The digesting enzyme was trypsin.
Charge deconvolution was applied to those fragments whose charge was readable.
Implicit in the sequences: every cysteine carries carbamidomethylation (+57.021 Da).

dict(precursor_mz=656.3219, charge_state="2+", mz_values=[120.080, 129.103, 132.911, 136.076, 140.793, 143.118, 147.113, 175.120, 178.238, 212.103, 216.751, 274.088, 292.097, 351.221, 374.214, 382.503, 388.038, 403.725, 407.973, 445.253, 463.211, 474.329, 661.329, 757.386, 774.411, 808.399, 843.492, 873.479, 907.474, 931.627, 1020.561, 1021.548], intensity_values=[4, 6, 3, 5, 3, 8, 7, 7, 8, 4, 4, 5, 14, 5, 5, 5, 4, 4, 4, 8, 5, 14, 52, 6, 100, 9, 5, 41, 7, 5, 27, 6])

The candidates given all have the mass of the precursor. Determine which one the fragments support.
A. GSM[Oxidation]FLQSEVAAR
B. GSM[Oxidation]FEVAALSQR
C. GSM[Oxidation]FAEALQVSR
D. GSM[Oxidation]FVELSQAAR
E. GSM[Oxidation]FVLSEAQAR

E
Matches among the b and y ions: 4 for A, 4 for B, 4 for C, 6 for D and 8 for E.

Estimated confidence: 99%
Annotation: F immonium 120.080, y1 175.120, b3-H2O 274.088, b3 292.097, y3 374.214, y4 445.253, y6 661.329, y7-NH3 757.386, y7 774.411, y8 873.479, y9 1020.561